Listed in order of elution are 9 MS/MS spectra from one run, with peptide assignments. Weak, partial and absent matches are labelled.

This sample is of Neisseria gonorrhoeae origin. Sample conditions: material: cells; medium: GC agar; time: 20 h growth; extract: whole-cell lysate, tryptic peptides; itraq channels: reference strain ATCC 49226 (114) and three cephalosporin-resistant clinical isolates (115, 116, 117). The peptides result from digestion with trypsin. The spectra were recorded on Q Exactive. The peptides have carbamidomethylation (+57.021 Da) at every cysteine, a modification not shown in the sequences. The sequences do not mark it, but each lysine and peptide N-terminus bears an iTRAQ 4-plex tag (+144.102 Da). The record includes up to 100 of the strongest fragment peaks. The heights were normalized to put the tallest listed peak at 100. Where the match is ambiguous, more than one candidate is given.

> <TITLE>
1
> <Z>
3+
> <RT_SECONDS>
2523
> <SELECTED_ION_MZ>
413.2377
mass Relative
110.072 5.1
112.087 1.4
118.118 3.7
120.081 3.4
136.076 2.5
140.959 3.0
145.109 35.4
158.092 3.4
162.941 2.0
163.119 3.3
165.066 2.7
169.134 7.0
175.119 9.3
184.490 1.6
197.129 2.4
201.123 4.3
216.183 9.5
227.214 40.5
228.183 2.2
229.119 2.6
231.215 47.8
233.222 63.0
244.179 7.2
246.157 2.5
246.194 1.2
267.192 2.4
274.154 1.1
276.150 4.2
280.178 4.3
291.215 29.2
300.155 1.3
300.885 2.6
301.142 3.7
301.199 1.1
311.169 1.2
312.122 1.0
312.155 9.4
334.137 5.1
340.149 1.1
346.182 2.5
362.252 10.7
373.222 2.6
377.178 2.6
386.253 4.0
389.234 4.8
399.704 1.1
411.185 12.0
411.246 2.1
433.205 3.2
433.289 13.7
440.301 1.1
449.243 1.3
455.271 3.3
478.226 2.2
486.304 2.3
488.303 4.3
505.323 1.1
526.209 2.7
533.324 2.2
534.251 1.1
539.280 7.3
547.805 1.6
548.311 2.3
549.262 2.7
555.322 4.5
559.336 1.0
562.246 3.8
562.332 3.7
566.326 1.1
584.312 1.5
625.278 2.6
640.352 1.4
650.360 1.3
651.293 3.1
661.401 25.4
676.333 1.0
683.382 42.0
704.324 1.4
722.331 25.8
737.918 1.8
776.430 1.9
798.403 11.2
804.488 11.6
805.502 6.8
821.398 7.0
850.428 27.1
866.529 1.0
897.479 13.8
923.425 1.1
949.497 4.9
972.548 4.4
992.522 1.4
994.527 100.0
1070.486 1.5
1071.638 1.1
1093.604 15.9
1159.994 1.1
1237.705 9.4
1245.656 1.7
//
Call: VPVDVEAAK with a sodium ion in place of a proton (+21.982 Da); the site is not settled (prob. 90%)
Fragment ions:
  145.109 tag ion
  216.183 a1
  244.179 b1
  291.215 y1
  312.155 int. PVD
  362.252 y2
  399.704 y6++
  433.289 y3
  440.301 b3
  449.243 y7++
  555.322 b4
  562.246 int. PVDVE(na)
  584.312 y4
  683.382 y5
  798.403 y6
  897.479 y7
  994.527 y8
  1237.705 precursor

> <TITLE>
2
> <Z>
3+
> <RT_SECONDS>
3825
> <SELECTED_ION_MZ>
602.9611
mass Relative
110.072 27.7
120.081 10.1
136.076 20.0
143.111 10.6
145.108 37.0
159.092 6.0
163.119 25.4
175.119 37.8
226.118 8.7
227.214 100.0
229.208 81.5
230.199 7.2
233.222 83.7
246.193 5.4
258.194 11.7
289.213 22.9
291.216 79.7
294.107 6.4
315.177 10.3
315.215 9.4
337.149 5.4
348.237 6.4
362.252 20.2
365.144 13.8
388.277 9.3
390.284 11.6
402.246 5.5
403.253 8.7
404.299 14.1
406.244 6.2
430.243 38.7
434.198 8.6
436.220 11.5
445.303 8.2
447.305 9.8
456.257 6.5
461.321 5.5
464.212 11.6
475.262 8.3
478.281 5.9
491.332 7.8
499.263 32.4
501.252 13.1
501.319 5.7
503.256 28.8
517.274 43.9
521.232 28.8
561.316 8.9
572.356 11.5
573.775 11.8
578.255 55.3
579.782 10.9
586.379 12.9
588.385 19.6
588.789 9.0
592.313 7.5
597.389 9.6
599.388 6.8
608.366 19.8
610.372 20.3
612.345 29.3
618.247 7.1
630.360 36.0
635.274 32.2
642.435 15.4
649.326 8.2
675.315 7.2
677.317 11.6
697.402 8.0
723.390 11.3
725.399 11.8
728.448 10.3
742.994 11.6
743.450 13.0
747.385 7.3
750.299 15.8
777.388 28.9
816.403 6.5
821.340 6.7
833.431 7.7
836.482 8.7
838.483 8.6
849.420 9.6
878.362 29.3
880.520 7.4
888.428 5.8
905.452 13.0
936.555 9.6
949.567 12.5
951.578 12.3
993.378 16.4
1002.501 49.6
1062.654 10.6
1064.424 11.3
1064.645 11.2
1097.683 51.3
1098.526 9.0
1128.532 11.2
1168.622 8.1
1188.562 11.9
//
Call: GLDSLLAN(deam)GADNSSGDR (prob. 90%)
Explained intensity: 25%
Fragment ions:
  145.108 tag ion
  175.119 y1
  315.215 b2
  402.246 a3
  430.243 b3
  434.198 y4
  499.263 b4-H2O
  517.274 b4
  521.232 y5
  612.345 b5-H2O
  618.247 y6-NH3
  630.360 b5
  635.274 y6
  743.450 b6
  750.299 y7
  821.340 y8
  878.362 y9
  993.378 y10
  1064.424 y11

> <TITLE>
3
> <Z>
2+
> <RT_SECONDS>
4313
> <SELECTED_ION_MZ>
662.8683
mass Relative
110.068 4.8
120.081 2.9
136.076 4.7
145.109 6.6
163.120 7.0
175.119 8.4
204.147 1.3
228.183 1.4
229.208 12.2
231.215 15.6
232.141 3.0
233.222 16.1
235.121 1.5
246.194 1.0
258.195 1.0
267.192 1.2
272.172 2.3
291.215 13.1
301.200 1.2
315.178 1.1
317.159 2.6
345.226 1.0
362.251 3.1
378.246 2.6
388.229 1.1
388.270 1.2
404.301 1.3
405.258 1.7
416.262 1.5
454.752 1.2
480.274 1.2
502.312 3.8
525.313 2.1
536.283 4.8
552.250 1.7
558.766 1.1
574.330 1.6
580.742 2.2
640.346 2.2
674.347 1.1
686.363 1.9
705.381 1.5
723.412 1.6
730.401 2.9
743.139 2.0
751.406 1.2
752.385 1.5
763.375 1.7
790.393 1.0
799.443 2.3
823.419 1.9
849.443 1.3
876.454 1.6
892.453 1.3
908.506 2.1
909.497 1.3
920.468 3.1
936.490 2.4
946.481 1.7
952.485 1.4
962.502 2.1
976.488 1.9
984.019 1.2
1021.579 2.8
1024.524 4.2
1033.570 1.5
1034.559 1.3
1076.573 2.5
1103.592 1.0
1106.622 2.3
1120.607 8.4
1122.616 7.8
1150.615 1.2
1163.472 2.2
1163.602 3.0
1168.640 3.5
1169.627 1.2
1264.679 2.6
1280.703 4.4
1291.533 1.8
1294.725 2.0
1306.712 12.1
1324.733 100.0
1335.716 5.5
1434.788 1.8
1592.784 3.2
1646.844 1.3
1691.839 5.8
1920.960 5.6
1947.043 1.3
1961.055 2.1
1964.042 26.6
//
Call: SIAALENAITR with a sodium ion in place of a proton (+21.982 Da) (unlocalised) (prob. 40%)
Fragment ions:
  145.109 tag ion
  175.119 y1
  204.147 a1
  232.141 b1
  345.226 b2
  388.270 a3
  416.262 b3
  574.330 y5
  723.412 a6
  751.406 b6
  892.453 y8-NH3
  936.490 b8
  962.502 y9-H2O
  1076.573 y10-NH3
  1150.615 b10
  1324.733 precursor

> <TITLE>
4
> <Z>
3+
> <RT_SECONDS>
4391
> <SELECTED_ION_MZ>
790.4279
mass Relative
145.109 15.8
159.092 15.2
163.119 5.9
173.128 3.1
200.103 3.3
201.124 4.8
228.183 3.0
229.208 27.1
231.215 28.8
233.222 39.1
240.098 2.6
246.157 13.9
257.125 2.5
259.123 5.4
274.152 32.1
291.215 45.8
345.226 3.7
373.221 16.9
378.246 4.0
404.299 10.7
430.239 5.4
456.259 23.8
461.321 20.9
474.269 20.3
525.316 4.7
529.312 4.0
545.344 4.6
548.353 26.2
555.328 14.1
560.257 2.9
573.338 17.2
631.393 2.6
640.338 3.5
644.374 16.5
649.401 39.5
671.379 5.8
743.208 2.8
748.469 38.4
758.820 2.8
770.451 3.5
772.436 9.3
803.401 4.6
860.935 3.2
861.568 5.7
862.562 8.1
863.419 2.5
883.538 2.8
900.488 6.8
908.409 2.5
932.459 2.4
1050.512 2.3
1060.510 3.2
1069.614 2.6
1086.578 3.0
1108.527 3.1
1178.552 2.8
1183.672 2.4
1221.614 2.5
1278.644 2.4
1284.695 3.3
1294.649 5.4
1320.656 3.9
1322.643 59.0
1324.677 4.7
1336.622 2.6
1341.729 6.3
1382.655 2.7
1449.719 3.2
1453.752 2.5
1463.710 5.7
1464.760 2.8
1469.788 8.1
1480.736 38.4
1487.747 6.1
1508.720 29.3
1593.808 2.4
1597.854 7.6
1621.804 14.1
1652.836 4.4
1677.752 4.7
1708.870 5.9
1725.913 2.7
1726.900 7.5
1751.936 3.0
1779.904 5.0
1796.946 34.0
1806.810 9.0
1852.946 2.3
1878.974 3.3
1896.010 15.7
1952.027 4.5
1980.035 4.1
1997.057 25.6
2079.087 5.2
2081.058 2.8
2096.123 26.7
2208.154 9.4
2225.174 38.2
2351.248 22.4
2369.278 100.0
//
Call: unknown

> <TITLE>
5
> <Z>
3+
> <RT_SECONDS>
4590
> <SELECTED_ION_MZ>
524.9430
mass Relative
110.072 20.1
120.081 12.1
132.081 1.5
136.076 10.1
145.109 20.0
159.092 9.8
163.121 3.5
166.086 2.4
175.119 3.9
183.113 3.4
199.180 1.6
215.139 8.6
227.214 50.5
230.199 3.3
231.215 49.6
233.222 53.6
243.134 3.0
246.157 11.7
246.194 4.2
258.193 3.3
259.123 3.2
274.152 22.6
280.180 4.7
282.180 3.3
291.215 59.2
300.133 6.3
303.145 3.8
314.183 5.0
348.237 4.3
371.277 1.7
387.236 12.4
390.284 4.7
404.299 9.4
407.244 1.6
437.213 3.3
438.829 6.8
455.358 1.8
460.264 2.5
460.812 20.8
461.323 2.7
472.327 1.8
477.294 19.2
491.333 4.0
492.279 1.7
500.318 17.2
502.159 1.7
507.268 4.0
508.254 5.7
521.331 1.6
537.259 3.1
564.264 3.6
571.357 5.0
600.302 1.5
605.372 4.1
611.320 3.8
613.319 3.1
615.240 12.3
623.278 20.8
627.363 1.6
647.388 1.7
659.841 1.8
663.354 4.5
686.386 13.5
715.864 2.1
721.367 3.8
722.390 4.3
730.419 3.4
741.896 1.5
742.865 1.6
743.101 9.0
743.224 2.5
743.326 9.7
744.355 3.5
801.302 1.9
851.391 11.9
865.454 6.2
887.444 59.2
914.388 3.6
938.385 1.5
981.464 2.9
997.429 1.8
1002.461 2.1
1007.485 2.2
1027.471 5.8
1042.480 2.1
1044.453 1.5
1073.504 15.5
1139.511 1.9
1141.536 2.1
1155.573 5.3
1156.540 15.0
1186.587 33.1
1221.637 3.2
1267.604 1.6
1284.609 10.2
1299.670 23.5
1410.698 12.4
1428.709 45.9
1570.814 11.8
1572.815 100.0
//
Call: ELLADMENSLK, carrying a sodium ion in place of a proton (+21.982 Da) at an undetermined site (prob. 90%)
Fragment ions:
  145.109 tag ion
  246.157 a1
  274.152 b1
  291.215 y1
  387.236 b2
  404.299 y2
  472.327 a3
  491.333 y3
  500.318 b3
  537.259 y8++
  571.357 b4
  605.372 y4
  686.386 b5
  887.444 y6
  1002.461 y7
  1073.504 y8
  1186.587 y9
  1299.670 y10
  1572.815 precursor

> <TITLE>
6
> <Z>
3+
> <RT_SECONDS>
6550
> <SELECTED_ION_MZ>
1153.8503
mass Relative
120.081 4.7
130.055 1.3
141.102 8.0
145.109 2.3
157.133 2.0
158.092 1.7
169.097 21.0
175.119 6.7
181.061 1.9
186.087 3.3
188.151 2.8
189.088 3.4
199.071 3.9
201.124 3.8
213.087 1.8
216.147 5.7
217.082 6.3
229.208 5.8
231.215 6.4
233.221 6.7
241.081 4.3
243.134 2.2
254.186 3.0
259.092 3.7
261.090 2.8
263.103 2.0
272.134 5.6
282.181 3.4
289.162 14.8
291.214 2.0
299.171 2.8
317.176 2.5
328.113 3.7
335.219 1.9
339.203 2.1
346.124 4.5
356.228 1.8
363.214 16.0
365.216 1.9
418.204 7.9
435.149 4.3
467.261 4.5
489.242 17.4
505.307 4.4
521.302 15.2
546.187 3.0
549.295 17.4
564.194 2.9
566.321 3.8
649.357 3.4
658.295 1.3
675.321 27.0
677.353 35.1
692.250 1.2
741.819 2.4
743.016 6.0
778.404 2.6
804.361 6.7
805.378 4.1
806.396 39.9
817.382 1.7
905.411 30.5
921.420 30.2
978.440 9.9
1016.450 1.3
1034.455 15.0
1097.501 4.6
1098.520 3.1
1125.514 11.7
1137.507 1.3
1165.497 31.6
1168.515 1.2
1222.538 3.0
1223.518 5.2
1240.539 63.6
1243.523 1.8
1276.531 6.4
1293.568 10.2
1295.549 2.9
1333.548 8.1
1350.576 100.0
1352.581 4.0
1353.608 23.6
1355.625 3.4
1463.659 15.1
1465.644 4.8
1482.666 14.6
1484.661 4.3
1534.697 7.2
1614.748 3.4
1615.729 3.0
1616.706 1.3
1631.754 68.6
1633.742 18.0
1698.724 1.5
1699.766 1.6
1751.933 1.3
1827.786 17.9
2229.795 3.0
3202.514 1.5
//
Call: AFWQEN(deam)GFDIESEEPAIGQMETEWAENR via the M+1 peak (prob. 90%)
Explained intensity: 82%
Fragment ions:
  120.081 immonium F
  141.102 int. PA-CO
  145.109 tag ion
  158.092 y1-NH3
  169.097 int. PA
  175.119 y1
  186.087 int. GQ
  188.151 a1
  189.088 int. ES-CO
  199.071 int. ES-H2O
  216.147 b1
  217.082 int. ES
  241.081 int. EE-H2O
  243.134 int. IE
  259.092 int. EE
  261.090 int. ME
  263.103 int. FD
  272.134 y2-NH3
  282.181 int. PAI
  289.162 y2
  299.171 int. IGQ
  328.113 int. ESE-H2O
  335.219 a2
  339.203 int. PAIG
  346.124 int. ESE
  363.214 b2
  418.204 y3
  435.149 int. N(deam)GFD
  467.261 int. PAIGQ
  489.242 y4
  521.302 a3
  549.295 b3
  649.357 a4
  658.295 y5-NH3
  675.321 y5
  677.353 b4
  778.404 a5
  804.361 y6
  806.396 b5
  905.411 y7
  921.420 b6
  978.440 b7
  1016.450 y8-H2O
  1034.455 y8
  1125.514 b8
  1165.497 y9
  1222.538 b9-H2O
  1223.518 b9-NH3
  1240.539 b9
  1276.531 y10-NH3
  1333.548 y11-NH3
  1350.576 y11
  1463.659 y12
  1465.644 b11-NH3
  1482.666 b11
  1534.697 y13
  1631.754 y14
  1827.786 b14

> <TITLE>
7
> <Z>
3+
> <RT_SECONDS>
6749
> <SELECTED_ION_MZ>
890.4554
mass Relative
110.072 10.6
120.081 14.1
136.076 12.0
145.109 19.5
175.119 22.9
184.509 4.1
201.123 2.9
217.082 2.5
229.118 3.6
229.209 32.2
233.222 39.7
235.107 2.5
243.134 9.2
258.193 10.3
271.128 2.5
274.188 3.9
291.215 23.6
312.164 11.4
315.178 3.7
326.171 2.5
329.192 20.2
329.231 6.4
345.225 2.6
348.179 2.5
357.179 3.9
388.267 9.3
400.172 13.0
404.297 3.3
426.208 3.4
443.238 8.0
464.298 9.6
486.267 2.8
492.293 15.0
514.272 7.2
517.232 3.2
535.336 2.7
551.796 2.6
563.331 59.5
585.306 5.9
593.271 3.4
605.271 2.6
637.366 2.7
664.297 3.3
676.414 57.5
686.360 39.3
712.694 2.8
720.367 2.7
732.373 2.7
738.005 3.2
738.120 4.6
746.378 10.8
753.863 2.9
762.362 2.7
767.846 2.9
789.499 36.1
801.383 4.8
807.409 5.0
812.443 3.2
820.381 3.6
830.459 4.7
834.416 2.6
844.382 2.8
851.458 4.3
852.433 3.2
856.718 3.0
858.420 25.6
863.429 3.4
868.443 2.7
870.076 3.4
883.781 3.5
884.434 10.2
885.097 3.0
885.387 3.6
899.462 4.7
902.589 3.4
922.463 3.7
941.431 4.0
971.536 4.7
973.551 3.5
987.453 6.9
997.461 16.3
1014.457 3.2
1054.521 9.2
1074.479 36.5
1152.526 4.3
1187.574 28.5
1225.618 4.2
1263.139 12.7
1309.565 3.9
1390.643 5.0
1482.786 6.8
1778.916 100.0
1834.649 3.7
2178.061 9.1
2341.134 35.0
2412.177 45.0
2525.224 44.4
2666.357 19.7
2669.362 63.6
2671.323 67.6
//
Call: LAYAIILENISDISEGDTAANPGR plus a sodium ion in place of a proton (+21.982 Da), site not determined (prob. 90%)
Fragment ions:
  136.076 immonium Y
  145.109 tag ion
  175.119 y1
  201.123 int. IS
  217.082 int. SE
  229.118 int. DI
  235.107 int. AY
  258.193 b1
  312.164 y3-NH3
  329.192 y3
  329.231 b2
  426.208 y4-NH3
  443.238 y4
  464.298 a3
  492.293 b3
  514.272 y5
  535.336 a4
  563.331 b4
  585.306 y6
  676.414 b5
  686.360 y7
  789.499 b6
  801.383 y8
  858.420 y9
  902.589 b7
  987.453 y10
  997.461 y19++
  1074.479 y11
  1187.574 y12
  1482.786 b12
  2178.061 y21
  2341.134 b21
  2412.177 y23
  2669.362 precursor

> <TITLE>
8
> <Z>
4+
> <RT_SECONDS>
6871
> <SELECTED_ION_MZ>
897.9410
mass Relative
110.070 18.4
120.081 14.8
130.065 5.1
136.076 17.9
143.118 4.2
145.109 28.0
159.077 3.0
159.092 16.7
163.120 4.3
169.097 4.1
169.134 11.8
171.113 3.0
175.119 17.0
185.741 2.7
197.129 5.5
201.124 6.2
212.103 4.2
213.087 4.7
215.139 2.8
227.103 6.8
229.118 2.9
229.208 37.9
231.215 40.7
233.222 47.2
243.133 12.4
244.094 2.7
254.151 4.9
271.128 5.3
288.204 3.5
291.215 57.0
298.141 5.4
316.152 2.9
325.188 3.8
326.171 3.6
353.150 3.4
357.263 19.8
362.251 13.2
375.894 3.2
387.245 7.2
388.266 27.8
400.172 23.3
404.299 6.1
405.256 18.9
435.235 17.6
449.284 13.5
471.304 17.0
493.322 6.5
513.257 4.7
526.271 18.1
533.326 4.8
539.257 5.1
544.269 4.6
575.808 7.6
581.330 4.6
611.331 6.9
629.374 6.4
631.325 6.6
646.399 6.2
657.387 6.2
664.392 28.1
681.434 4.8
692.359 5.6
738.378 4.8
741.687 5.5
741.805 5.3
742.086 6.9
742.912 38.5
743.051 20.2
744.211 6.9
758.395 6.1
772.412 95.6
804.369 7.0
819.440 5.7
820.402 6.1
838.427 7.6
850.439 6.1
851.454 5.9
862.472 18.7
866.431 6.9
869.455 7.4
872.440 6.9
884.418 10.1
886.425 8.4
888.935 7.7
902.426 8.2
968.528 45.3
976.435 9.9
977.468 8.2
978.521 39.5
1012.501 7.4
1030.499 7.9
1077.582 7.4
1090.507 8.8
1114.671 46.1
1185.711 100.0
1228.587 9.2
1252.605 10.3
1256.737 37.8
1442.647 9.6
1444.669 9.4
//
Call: LVNWDPVLGTAVSDLEVESMEEQGSM(ox)WHIR via the M+1 peak (prob. 85%)
Explained intensity: 24%
Fragment ions:
  110.070 immonium H
  145.109 tag ion
  159.092 immonium W
  175.119 y1
  288.204 y2
  298.141 int. SDL-H2O
  316.152 int. SDL
  357.263 b2
  471.304 b3
  611.331 y4
  657.387 b4
  772.412 b5
  851.454 b6-H2O
  869.455 b6
  884.418 y7-H2O
  902.426 y7
  968.528 b7
  1030.499 y8
  1442.647 y12-CH4SO

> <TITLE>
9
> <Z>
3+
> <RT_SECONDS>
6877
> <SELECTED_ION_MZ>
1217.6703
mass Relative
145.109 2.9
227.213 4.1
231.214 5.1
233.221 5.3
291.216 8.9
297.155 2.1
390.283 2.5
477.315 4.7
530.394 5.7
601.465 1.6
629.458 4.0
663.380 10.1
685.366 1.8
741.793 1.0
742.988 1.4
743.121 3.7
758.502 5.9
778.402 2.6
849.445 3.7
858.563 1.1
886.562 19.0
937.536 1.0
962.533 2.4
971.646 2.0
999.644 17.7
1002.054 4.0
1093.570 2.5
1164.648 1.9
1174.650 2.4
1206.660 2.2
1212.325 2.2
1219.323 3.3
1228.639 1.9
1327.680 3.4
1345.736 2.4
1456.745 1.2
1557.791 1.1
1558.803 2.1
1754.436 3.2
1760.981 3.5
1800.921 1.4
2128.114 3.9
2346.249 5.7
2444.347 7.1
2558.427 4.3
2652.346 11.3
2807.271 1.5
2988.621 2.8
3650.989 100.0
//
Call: LKVEQIPAQLDSQIELTEVLMIADGESVK and a sodium ion in place of a proton (+21.982 Da), position not fixed by the fragments (prob. 90%)
Fragment ions:
  145.109 tag ion
  291.216 y1
  297.155 int. PAQ
  390.283 y2
  477.315 y3
  530.394 b2
  601.465 a3
  629.458 b3
  663.380 y5
  758.502 b4
  778.402 y6
  849.445 y7
  858.563 a5
  886.562 b5
  962.533 y8
  971.646 a6
  999.644 b6
  1093.570 y9
  1164.648 b18-H2O++
  1206.660 y10
  1456.745 y12
  1557.791 y13
  1558.803 y13 iso1
  2128.114 y18
  2558.427 b20
  2652.346 y23
  2988.621 b24
  3650.989 precursor